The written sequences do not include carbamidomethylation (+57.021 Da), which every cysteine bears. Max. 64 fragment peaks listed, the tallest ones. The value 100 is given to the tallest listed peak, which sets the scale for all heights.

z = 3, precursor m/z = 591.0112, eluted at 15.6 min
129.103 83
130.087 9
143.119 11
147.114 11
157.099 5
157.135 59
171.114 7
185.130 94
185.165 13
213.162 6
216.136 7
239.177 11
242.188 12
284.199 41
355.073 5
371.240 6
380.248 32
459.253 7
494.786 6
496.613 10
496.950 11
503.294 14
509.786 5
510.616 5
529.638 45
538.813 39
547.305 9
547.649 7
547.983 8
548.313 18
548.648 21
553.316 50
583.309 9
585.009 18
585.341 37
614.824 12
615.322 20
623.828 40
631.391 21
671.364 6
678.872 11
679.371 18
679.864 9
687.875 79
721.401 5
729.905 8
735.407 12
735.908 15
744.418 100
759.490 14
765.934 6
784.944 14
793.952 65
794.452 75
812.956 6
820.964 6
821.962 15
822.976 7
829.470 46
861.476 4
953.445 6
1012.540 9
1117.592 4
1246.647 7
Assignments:
147.114 y1
503.294 y4
631.391 y5
759.490 y6
380.248 y6++
494.786 y8++
1246.647 y10
623.828 y10++
687.875 y11++
744.418 y12++
496.613 y12+++
793.952 y13++
529.638 y13+++
829.470 y14++
553.316 y14+++
185.130 b2
284.199 b3
1012.540 b9
812.956 b14++
129.103 y1-H2O
130.087 y1-NH3
371.240 y6-H2O++
614.824 y10-H2O++
678.872 y11-H2O++
735.407 y12-H2O++
735.908 y12-NH3++
784.944 y13-H2O++
820.964 y14-NH3++
157.135 a2
585.009 p-H2O+++
585.341 p-NH3+++
143.119 int. AV-CO
171.114 int. AV
185.165 int. VL-CO
213.162 int. VL
242.188 int. LK
496.950 y12+++ M+1
679.371 y11-H2O++ M+1
794.452 y13++ M+1
Top hit: LAVLKEENDKKRAEK, very strong
Formula: C76H135N23O25; Calculated monoisotopic mass: 1769.9999 Da; Mass error: +6.7 ppm; Matched intensity: 82%; Protein's organism: Homo sapiens; Measured neutral mass: 1770.012 Da; Order taken from the database: N8-D9, R12-E14

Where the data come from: Sampled organism(s): Homo sapiens. Recorded for this sample: extract: whole proteome; method: triplex SILAC (light/medium/heavy), basic reversed-phase fractionation, Q Exactive; silac mix: light DMSO, medium lenalidomide 1 uM, heavy lenalidomide 10 uM; fraction: 20. Digestion was done with trypsin. Fragmentation was done with HCD.